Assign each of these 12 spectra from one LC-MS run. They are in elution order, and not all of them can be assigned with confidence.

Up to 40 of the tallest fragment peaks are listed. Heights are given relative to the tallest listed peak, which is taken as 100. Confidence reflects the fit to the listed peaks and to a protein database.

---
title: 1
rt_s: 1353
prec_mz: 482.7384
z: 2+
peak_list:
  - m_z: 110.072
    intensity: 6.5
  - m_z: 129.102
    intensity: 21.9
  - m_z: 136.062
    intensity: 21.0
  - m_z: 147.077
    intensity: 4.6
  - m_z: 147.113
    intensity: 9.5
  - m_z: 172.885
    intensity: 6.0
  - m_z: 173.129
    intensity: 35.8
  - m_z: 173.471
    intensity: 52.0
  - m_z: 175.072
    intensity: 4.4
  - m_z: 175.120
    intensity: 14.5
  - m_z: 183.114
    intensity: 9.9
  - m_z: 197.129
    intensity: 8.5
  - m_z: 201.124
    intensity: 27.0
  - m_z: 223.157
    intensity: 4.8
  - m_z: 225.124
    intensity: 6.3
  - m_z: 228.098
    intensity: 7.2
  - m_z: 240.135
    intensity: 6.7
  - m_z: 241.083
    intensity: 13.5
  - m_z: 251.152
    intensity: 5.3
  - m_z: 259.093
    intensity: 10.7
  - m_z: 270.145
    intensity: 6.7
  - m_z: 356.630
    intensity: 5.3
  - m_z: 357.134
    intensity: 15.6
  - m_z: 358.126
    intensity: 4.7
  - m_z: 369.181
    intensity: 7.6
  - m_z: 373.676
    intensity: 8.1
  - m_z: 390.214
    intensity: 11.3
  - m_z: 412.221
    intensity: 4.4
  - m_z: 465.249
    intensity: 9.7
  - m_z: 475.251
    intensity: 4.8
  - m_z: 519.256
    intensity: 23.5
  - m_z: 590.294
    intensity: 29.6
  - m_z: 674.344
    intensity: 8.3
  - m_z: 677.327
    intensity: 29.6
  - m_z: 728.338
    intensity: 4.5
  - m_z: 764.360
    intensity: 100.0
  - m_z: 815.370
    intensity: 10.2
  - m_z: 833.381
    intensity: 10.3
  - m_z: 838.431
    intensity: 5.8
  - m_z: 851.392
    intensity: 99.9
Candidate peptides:
1) ISSSAENTR (confident)
Modified residues: none
Theoretical neutral mass: 963.4621 Da
Intensity explained: 61%
Protein match: Lamina-associated polypeptide 2, isoform alpha (TMPO, P42166)
Precursor neutral mass: 963.462 Da
Stretches of unproven order: N7-T8
Marked peaks: 147.077 (int(SS-CO)), 173.129 (a2), 175.072 (int(SS)), 175.120 (y1), 183.114 (b2-H2O), 201.124 (b2), 270.145 (b3-H2O), 373.676 (y7-H2O^2+), 390.214 (y3), 519.256 (y4), 590.294 (y5), 677.327 (y6), 764.360 (y7), 833.381 (y8-H2O), 851.392 (y8)

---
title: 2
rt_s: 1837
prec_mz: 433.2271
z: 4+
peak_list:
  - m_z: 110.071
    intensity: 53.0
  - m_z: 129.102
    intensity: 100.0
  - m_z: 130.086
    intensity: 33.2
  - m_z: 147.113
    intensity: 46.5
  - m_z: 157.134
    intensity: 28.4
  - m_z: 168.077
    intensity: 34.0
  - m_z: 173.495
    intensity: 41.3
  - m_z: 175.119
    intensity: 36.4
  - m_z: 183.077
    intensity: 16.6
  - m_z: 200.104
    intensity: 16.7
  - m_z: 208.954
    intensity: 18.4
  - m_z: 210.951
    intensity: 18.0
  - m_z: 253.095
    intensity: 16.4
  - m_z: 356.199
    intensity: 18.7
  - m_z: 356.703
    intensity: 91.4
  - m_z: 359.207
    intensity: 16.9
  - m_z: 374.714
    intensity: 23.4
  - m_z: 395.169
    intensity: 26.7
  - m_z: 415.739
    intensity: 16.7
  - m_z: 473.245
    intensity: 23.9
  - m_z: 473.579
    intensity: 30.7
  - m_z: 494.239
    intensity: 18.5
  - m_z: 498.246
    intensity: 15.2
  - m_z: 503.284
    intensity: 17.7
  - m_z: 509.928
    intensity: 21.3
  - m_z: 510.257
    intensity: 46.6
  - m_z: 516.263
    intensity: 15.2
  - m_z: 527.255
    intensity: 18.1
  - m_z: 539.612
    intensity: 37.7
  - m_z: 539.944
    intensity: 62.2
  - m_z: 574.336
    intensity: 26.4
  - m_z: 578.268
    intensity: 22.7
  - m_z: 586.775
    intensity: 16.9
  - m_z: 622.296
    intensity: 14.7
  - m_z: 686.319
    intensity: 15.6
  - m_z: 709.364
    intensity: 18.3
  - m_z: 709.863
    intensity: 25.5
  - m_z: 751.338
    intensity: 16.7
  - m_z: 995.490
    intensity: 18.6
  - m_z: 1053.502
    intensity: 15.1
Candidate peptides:
1) LAQHVK[Carboxymethyl]PEEHEQVK (doubtful)
Precursor neutral mass: 1728.879 Da
Marked peaks: 110.071 (imm(H)), 129.102 (y1-H2O), 130.086 (y1-NH3), 147.113 (y1), 157.134 (a2), 359.207 (b6-H2O^2+), 395.169 (int(HEQ)), 473.245 (y11^3+), 473.579 (y11^3+ isotope), 494.239 (int(HEQV)), 498.246 (y8^2+), 503.284 (y4), 539.612 (y13^3+), 539.944 (y13^3+ isotope), 709.364 (y11^2+), 709.863 (y11^2+ isotope), 995.490 (y8)

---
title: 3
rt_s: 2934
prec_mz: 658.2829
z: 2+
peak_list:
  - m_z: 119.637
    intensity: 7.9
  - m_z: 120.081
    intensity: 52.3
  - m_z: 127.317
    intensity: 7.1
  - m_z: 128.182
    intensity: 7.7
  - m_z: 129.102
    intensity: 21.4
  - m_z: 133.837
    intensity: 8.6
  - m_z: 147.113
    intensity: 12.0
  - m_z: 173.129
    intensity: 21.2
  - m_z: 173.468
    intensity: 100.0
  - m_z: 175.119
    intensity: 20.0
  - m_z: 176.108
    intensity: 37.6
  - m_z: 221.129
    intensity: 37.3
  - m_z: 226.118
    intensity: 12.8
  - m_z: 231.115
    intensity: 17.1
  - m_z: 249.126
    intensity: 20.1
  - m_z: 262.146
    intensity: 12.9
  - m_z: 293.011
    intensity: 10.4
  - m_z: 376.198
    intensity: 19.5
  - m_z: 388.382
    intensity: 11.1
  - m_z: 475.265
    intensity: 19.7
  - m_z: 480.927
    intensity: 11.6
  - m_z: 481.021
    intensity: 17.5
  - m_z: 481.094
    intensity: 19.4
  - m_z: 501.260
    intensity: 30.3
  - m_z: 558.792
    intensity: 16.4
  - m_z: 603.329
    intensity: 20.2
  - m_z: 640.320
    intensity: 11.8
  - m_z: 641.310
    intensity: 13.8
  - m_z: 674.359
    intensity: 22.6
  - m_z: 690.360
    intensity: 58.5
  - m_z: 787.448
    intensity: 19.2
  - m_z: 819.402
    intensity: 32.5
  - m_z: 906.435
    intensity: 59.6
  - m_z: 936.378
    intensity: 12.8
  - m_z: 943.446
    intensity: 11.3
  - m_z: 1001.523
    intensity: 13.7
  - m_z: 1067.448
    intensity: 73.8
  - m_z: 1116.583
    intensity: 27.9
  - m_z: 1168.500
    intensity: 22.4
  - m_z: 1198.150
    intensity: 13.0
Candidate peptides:
1) FTC[Carboxymethyl]SESQVNSR (confident)
Modified residues: carboxymethylation on C3
Theoretical neutral mass: 1314.5510 Da
Intensity explained: 47%
Protein match: Cation-independent mannose-6-phosphate receptor (IGF2R, P11717)
Precursor neutral mass: 1314.551 Da
Stretches of unproven order: N9-S10
Marked peaks: 120.081 (imm(F)), 175.119 (y1), 221.129 (a2), 231.115 (b2-H2O), 249.126 (b2), 376.198 (y3), 475.265 (y4), 603.329 (y5), 690.360 (y6), 819.402 (y7), 906.435 (y8), 1067.448 (y9), 1168.500 (y10)

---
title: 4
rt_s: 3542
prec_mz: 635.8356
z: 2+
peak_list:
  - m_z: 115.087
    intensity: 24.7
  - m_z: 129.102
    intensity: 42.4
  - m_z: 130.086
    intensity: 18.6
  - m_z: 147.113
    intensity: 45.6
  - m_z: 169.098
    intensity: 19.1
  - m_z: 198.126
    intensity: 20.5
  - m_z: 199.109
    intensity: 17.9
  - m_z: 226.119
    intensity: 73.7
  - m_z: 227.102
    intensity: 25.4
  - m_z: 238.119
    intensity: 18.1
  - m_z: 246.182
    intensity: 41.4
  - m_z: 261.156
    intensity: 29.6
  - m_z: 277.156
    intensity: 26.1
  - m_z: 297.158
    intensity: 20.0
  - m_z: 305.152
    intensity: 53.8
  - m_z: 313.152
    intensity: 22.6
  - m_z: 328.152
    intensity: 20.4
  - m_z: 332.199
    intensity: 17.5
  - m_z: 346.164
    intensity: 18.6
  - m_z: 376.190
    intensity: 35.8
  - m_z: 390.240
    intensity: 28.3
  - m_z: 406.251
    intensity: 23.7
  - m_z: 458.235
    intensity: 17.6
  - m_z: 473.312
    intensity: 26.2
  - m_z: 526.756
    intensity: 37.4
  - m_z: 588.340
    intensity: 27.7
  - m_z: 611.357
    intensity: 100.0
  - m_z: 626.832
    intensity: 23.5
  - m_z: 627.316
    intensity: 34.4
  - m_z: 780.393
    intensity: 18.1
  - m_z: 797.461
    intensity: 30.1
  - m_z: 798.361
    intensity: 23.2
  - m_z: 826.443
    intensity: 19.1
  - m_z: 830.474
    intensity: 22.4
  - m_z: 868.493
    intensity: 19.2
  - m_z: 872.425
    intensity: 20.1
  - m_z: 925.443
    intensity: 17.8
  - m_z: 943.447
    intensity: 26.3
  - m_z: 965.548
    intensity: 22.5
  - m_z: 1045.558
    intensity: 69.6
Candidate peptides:
1) PQSQELDVQVK (confident)
Modified residues: none
Theoretical neutral mass: 1269.6565 Da
Intensity explained: 41%
Protein match: Extended synaptotagmin-1 (ESYT1, Q9BSJ8)
Precursor neutral mass: 1269.657 Da
Stretches of unproven order: P1-Q2, E5-L6, V8-Q9
Marked peaks: 129.102 (y1-H2O), 130.086 (y1-NH3), 147.113 (y1), 198.126 (a2), 226.119 (b2), 246.182 (y2), 313.152 (b3), 473.312 (y4), 588.340 (y5), 626.832 (prec-H2O^2+), 627.316 (prec-NH3^2+), 798.361 (b7), 830.474 (y7), 1045.558 (y9)

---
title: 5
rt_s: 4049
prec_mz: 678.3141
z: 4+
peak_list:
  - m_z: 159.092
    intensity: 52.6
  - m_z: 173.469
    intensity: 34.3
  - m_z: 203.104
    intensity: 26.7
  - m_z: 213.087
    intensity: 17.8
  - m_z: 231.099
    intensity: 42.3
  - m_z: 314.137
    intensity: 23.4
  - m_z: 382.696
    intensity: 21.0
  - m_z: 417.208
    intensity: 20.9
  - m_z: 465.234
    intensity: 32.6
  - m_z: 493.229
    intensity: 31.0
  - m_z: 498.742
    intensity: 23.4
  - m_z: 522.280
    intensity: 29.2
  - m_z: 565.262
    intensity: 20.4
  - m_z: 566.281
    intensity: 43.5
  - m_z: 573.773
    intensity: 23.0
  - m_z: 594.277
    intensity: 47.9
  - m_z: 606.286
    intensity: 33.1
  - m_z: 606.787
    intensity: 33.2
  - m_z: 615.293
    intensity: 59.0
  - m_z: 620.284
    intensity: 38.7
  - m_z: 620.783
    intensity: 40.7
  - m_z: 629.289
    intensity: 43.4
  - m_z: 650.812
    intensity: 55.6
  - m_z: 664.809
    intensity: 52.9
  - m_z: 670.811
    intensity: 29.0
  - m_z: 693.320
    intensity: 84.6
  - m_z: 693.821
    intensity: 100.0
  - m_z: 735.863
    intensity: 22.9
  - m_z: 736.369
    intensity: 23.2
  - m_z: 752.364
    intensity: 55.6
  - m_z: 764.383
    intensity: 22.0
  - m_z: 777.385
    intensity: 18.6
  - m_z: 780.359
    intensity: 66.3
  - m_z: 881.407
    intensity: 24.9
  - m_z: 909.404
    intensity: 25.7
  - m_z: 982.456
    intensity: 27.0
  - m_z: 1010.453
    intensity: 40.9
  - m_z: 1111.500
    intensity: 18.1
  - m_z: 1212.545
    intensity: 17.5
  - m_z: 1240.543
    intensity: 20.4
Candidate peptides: not identified
Precursor neutral mass: 2709.227 Da

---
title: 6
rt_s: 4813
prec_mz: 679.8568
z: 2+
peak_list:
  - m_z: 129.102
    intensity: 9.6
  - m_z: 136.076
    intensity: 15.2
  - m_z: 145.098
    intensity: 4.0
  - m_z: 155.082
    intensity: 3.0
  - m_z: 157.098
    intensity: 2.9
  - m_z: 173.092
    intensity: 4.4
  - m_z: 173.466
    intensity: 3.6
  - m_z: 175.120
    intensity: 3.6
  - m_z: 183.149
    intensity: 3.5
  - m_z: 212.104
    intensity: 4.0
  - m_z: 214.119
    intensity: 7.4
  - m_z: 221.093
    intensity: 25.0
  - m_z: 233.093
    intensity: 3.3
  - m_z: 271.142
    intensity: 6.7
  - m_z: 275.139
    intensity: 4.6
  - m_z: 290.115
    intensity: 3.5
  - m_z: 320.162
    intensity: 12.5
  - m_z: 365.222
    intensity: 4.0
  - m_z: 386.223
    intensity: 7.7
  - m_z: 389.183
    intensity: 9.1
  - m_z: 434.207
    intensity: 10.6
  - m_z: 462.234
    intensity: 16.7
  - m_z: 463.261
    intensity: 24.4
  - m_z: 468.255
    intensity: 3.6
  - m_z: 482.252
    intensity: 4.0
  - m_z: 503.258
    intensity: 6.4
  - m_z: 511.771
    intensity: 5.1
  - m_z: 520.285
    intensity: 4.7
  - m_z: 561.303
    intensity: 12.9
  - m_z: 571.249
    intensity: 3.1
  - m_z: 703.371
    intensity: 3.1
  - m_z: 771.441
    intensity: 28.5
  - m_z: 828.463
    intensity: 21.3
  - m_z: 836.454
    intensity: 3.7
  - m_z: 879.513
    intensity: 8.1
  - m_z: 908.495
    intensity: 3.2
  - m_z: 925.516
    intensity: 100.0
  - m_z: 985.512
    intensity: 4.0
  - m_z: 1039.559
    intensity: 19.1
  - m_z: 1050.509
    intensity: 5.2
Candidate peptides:
1) YGVNPGPIVGT[Formyl]TR (tentative)
2) YGVNPGPIVGTT[Formyl]R (tentative)
The fragments leave the site open.
Protein match: Lamina-associated polypeptide 2, isoform alpha (TMPO, P42166)
Precursor neutral mass: 1357.699 Da
Marked peaks for the first candidate: 129.102 (int(GV-CO)), 136.076 (imm(Y)), 155.082 (int(PG)), 157.098 (int(GV)), 175.120 (y1), 212.104 (int(NP)), 214.119 (int(VN)), 221.093 (b2), 271.142 (int(GVN)), 320.162 (b3), 365.222 (int(PGPI)), 386.223 (y7^2+), 434.207 (b4), 462.234 (y4), 463.261 (y9^2+), 511.771 (y10-NH3^2+), 520.285 (y10^2+), 561.303 (y5), 571.249 (b6-NH3), 771.441 (y7), 828.463 (y8), 908.495 (y9-NH3), 925.516 (y9), 1039.559 (y10)

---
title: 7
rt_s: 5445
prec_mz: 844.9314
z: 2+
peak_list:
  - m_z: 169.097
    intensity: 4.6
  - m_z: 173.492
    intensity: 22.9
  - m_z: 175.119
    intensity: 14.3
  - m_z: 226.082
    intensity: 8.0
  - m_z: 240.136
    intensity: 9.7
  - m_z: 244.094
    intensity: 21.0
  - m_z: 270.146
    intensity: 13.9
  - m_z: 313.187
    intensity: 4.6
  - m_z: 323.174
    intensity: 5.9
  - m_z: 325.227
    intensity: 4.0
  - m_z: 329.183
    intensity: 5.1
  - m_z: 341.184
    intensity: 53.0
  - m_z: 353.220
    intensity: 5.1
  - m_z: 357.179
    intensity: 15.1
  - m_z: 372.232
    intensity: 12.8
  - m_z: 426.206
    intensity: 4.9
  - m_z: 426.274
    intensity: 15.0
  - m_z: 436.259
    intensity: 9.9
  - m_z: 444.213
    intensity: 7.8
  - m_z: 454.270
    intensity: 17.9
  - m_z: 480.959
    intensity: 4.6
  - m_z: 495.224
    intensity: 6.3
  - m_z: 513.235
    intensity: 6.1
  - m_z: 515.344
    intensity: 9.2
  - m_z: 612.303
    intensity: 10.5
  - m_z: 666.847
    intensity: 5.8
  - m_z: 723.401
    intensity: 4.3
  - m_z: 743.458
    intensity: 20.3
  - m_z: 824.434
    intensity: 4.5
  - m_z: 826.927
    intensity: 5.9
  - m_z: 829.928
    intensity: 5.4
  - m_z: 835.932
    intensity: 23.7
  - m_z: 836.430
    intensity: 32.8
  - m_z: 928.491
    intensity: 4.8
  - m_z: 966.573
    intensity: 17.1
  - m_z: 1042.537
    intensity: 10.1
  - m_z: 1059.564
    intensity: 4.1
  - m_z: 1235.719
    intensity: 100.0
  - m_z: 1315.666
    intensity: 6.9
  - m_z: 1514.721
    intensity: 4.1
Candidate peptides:
1) [Formyl]-SQISSVNSDVEALRR (fairly confident)
2) S[Formyl]QISSVNSDVEALRR (doubtful)
The fragments leave the site open.
Modified residues: formylation on the N-terminus
Theoretical neutral mass: 1687.8489 Da
Intensity explained: 40%
Protein match: Myosin phosphatase Rho-interacting protein (MPRIP, Q6WCQ1)
Precursor neutral mass: 1687.848 Da
Stretches of unproven order: S1-Q2, S5-V6, N7-D9, V10-E11, A12-R14
Marked peaks for the first candidate: 175.119 (y1), 226.082 (b2-H2O), 244.094 (b2), 329.183 (a3), 357.179 (b3), 426.206 (b4-H2O), 444.213 (b4), 513.235 (b5-H2O), 515.344 (y4), 612.303 (b6-H2O), 666.847 (y12^2+), 723.401 (y13^2+), 743.458 (y6), 835.932 (prec-H2O^2+), 836.430 (prec-NH3^2+), 928.491 (y8-NH3), 1042.537 (y9-NH3), 1059.564 (y9), 1315.666 (y12-NH3), 1514.721 (b14)

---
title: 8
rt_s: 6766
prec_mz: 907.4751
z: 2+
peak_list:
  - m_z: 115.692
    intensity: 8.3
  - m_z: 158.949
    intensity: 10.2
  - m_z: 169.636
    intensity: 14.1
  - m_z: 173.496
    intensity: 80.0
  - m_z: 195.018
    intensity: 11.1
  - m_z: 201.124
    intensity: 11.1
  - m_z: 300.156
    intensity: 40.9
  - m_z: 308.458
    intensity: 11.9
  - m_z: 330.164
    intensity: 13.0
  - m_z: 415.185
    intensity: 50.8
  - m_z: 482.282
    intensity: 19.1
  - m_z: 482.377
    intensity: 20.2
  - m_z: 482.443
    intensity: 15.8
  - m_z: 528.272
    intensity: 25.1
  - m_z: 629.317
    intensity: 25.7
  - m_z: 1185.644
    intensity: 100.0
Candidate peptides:
1) [Formyl]-SAIDLTPIVVEDKEEK (tentative)
Precursor neutral mass: 1812.936 Da
Marked peaks: 300.156 (b3), 415.185 (b4), 528.272 (b5), 629.317 (b6), 1185.644 (y10)

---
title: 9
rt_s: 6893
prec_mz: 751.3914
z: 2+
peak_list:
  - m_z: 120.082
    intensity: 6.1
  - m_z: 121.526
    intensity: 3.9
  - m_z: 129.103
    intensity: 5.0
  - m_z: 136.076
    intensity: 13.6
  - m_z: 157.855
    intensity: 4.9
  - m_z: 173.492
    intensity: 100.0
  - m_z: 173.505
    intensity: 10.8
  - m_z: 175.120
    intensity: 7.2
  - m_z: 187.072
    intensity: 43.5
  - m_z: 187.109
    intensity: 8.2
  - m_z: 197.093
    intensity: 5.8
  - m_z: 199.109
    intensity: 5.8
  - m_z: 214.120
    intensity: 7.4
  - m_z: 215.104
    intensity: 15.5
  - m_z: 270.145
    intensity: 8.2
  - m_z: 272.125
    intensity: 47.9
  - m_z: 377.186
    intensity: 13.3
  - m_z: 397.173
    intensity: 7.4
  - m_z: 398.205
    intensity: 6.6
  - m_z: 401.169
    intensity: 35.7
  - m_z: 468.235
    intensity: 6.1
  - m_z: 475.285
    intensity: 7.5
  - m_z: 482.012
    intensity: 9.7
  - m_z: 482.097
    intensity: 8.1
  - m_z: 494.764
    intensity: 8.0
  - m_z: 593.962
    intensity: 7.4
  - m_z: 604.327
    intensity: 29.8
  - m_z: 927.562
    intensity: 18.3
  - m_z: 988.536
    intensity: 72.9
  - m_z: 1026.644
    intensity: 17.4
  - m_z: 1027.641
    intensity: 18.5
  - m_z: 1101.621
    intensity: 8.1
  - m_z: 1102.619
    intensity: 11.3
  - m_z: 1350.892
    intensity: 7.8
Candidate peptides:
1) [Formyl]-SVGELPSTVESLQK (doubtful)
Precursor neutral mass: 1500.768 Da
Marked peaks: 129.103 (y1-H2O), 187.072 (int(GE)), 187.109 (a2), 197.093 (b2-H2O), 215.104 (b2), 272.125 (b3), 401.169 (b4), 475.285 (y4), 604.327 (y5), 988.536 (y9), 1101.621 (y10)

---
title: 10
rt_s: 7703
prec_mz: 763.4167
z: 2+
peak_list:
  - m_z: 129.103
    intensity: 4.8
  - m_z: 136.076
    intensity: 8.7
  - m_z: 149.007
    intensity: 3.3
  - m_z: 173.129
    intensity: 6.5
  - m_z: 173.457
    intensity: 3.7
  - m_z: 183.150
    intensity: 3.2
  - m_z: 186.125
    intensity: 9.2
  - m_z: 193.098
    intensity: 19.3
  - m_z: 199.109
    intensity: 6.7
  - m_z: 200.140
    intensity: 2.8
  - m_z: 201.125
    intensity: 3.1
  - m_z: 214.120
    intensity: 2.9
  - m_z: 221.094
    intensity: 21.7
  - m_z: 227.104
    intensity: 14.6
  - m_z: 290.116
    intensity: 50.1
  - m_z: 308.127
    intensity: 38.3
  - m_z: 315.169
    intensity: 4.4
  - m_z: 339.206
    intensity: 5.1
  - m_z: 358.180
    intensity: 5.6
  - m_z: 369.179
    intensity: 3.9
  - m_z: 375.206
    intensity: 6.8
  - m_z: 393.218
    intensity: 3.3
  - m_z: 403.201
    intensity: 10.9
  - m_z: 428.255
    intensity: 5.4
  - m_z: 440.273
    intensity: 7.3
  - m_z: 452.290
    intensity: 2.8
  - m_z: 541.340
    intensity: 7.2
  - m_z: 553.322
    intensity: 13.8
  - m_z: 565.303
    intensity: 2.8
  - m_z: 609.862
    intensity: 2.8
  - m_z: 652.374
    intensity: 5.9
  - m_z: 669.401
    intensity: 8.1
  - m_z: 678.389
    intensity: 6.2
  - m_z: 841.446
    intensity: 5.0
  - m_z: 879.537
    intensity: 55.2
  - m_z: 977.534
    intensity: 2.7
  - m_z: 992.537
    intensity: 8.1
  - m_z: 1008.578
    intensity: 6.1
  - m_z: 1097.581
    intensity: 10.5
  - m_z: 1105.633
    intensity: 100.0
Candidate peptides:
1) GYSLPEPIQLLN[Ammonia-loss]AK (leaning)
Precursor neutral mass: 1524.819 Da
Marked peaks: 129.103 (y1-H2O), 136.076 (imm(Y)), 193.098 (a2), 199.109 (int(PE-CO)), 200.140 (y2-H2O), 201.125 (y2-NH3), 221.094 (b2), 227.104 (int(PE)), 290.116 (b3-H2O), 308.127 (b3), 315.169 (y3), 339.206 (int(PIQ)), 403.201 (b4-H2O), 428.255 (y4), 440.273 (y8^2+), 452.290 (int(PIQL)), 541.340 (y5), 553.322 (y10^2+), 565.303 (int(PEPIQ)), 609.862 (y11^2+), 652.374 (y6-NH3), 669.401 (y6), 678.389 (int(PEPIQL)), 879.537 (y8), 1008.578 (y9), 1105.633 (y10)

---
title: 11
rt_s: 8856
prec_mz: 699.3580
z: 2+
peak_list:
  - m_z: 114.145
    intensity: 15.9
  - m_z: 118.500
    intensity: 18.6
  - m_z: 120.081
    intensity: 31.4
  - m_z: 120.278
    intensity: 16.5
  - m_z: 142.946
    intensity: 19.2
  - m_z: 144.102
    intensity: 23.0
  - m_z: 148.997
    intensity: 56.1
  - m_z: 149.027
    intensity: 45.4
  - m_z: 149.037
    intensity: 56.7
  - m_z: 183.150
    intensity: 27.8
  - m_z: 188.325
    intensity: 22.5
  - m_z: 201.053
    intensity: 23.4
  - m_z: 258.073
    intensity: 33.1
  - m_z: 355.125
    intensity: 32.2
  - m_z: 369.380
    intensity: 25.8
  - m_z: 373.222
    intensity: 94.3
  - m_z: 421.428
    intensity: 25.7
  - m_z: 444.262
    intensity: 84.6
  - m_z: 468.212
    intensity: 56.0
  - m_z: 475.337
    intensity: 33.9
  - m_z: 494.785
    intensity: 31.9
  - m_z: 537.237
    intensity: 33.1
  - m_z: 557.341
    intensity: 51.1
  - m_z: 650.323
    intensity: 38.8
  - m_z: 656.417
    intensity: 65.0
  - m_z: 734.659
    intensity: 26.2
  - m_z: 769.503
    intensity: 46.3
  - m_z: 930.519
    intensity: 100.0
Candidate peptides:
1) [Formyl]-GDGPIC[Carboxymethyl]LVLAPTR (fairly confident)
Modified residues: formylation on the N-terminus and carboxymethylation on C6
Theoretical neutral mass: 1396.7021 Da
Intensity explained: 52%
Precursor neutral mass: 1396.701 Da
Stretches of unproven order: G1-D2, P11-R13
Marked peaks: 201.053 (b2), 258.073 (b3), 355.125 (b4), 373.222 (y3), 444.262 (y4), 468.212 (b5), 557.341 (y5), 656.417 (y6), 769.503 (y7), 930.519 (y8)

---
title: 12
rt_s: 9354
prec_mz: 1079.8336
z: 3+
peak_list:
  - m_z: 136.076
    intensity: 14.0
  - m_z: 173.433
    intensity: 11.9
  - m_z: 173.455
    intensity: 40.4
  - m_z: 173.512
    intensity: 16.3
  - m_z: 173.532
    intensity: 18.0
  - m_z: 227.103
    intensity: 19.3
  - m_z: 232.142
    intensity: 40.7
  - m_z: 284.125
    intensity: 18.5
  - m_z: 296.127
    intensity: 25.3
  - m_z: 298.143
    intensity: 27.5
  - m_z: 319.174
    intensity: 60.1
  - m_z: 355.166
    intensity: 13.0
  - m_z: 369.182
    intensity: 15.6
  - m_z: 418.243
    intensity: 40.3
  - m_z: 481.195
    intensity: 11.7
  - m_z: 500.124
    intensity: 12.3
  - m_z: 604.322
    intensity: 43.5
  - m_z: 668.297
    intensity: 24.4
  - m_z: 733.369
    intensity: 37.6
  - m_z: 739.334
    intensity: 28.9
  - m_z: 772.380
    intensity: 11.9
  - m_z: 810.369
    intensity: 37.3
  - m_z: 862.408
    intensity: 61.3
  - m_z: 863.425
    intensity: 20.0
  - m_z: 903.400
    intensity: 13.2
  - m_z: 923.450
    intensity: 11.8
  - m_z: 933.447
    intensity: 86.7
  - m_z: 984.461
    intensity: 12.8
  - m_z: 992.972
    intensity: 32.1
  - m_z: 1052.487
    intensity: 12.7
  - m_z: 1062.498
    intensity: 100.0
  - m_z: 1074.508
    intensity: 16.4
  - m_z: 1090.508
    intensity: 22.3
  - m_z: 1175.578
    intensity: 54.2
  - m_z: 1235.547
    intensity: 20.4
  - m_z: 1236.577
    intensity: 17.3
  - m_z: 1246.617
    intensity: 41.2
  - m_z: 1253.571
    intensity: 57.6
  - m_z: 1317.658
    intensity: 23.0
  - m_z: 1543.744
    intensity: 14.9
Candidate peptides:
1) [Formyl]-KSDLFQDDLYPDTAGPEAALEAEEWVSGR (leaning)
2) KS[Formyl]DLFQDDLYPDTAGPEAALEAEEWVSGR (doubtful)
The fragments leave the site open.
Precursor neutral mass: 3236.479 Da
Marked peaks for the first candidate: 136.076 (imm(Y)), 227.103 (b2-NH3), 232.142 (y2), 284.125 (int(GPE)), 298.143 (int(PEA)), 319.174 (y3), 355.166 (int(AGPE)), 369.182 (int(PEAA)), 418.243 (y4), 604.322 (y5), 733.369 (y6), 772.380 (y14^2+), 810.369 (b14-H2O^2+), 862.408 (b7), 933.447 (y8), 984.461 (y19-NH3^2+), 992.972 (y19^2+), 1062.498 (y9), 1074.508 (y20^2+), 1090.508 (b9), 1175.578 (y10), 1235.547 (b10-H2O), 1246.617 (y11), 1253.571 (b10), 1317.658 (y12), 1543.744 (y14)

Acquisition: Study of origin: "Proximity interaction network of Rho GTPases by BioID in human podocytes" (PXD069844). Taxonomy: Homo sapiens. Recorded for this sample: material: immortalized podocytes, streptavidin pulldown; treatment: BioID bait Rac1; genotype: wild type. Cleaved with trypsin. Tandem mass spectra were obtained on Orbitrap Fusion.